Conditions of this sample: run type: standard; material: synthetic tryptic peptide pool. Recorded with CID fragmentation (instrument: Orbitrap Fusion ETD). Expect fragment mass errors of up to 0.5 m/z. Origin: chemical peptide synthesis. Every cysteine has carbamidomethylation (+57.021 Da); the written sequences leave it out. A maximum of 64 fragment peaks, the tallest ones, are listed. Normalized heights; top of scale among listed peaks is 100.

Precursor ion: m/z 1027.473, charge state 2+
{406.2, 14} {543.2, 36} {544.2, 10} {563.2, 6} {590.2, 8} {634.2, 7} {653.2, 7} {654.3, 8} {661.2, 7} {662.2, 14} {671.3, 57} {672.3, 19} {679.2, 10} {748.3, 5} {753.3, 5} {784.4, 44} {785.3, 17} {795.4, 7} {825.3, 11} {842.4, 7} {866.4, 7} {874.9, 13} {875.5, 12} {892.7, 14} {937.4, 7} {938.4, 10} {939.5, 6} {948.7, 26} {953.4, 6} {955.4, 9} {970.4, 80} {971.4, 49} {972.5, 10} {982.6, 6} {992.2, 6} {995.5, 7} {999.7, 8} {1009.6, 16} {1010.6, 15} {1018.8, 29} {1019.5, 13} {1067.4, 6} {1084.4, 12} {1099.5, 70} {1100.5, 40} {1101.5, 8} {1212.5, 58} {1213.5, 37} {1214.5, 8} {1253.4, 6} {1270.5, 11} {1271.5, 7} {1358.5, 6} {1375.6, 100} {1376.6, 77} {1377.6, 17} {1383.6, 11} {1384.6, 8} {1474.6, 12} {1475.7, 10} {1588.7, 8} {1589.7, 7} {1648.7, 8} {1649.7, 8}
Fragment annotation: 406.2 y3 +CAR; 543.2 y4 +H; 671.3 y5 +Q; 784.4 y6 +I; 970.4 y7 +W; 1099.5 y8 +E; 1212.5 y9 +L; 1375.6 y10 +Y; 1474.6 y11 +V; 1588.7 y12 +N; 795.4 y12++; 874.9 y13++ +C; 948.7 y14++ +F; 992.2 y15++ +S; 679.2 b6; 842.4 b7 +Y; 955.4 b8 +L; 1084.4 b9 +E; 1270.5 b10 +W; 1383.6 b11 +I; 1648.7 b13 +QH; 653.2 y5-H2O; 654.3 y5-NH3; 953.4 y7-NH3; 1358.5 y10-NH3; 563.2 b5-NH3; 661.2 b6-H2O; 662.2 b6-NH3; 825.3 b7-NH3; 937.4 b8-H2O; 938.4 b8-NH3; 1067.4 b9-NH3; 1253.4 b10-NH3; 1018.8 prec-H2O++; 544.2 y4 M+1; 672.3 y5 M+1; 785.3 y6 M+1; 939.5 b8-NH3 M+1; 971.4 y7 M+1; 1100.5 y8 M+1; 1213.5 y9 M+1; 1271.5 b10 M+1; 1376.6 y10 M+1; 1384.6 b11 M+1; 1475.7 y11 M+1; 1589.7 y12 M+1; 1649.7 b13 M+1
First choice: ASFCNVYLEWIQHCAR, probability 0.99
Calculated monoisotopic mass: 2052.9298 Da | Matched intensity: 86% | Cleavages seen: 13 of 15 | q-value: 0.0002 | Order not fixed by the main ion series: C14-R16